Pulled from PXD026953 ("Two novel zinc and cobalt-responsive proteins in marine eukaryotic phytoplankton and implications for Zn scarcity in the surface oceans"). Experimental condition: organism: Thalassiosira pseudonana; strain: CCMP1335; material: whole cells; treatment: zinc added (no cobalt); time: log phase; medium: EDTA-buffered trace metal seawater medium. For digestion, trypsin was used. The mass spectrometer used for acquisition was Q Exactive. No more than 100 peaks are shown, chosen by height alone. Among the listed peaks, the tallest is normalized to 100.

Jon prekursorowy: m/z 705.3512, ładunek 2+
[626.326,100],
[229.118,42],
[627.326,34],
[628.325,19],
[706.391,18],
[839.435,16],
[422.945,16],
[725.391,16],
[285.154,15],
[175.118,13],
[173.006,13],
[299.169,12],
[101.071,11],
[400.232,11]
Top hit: IDVDQNVPEGAPR
Chance of being right: 0.99
Modifications: none
Molecular formula: C59H96N18O22
Error: -4.8 ppm
Bonds covered: 6 of 12
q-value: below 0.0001
Order not fixed by the main ion series: I1-D2, V3-Q5, P8-E9, G10-P12
Ions assigned: Imm-Q = 101.071; y1 = 175.118; b2 = 229.118; y4 = 400.232; y6 = 626.326; y6 isotope = 627.326; y6 2nd isotope = 628.325; y7 = 725.391; y8 = 839.435